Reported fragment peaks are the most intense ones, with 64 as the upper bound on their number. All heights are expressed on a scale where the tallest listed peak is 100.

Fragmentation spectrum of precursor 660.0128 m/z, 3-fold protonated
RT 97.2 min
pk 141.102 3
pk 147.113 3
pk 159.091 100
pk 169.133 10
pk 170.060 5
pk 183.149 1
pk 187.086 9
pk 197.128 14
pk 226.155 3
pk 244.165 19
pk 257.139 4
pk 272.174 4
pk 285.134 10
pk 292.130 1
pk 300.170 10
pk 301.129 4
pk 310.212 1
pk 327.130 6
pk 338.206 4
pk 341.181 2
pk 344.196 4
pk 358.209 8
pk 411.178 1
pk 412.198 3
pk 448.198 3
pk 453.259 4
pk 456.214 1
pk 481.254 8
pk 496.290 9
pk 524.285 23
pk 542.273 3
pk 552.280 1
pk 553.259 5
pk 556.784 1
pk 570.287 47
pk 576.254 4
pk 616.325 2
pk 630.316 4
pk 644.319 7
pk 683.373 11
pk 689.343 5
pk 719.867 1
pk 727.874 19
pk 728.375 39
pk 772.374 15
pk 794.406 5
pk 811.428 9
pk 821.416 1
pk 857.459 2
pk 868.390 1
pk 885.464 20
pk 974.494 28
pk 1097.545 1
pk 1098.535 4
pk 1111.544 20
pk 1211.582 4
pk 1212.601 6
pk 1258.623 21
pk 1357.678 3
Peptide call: [Gln->pyro-Glu]-QILWPVFHYQIPDNPK
Probability correct: 0.99
Modified residues: cyclisation to pyroglutamate on the N-terminus | Matched intensity: 77% | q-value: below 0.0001
Assignments:
| m/z | ion |
|---|---|
| 147.113 | y1 |
| 159.091 | imm. W |
| 197.128 | a2 |
| 226.155 | y2-H2O |
| 244.165 | y2 |
| 257.139 | internal FH-CO |
| 272.174 | internal LW-CO |
| 285.134 | internal FH |
| 292.130 | internal YQ |
| 300.170 | internal LW |
| 301.129 | internal HY |
| 310.212 | a3 |
| 327.130 | internal PDN |
| 338.206 | b3 |
| 341.181 | y3-NH3 |
| 344.196 | internal PVF |
| 358.209 | y3 |
| 448.198 | internal FHY |
| 456.214 | y4-NH3 |
| 481.254 | internal PVFH |
| 496.290 | a4 |
| 524.285 | b4 |
| 542.273 | internal HYQI |
| 552.280 | y5-H2O |
| 553.259 | y5-NH3 |
| 570.287 | y5 |
| 576.254 | internal FHYQ |
| 644.319 | internal PVFHY |
| 683.373 | y6 |
| 727.874 | y12^2 |
| 772.374 | internal PVFHYQ |
| 794.406 | y7-NH3 |
| 811.428 | y7 |
| 974.494 | y8 |
| 1111.544 | y9 |
| 1258.623 | y10 |
| 1357.678 | y11 |

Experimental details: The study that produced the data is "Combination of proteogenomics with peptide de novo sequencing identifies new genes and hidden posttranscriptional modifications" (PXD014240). The material is from Sordaria macrospora. The sample: strain: R19027 (wild type); genotype: wild type; genome: PRJNA391581; material: mycelium; time: 7 days; medium: BMM liquid medium; method: trypsin digestion, pH 8. Enzyme: trypsin.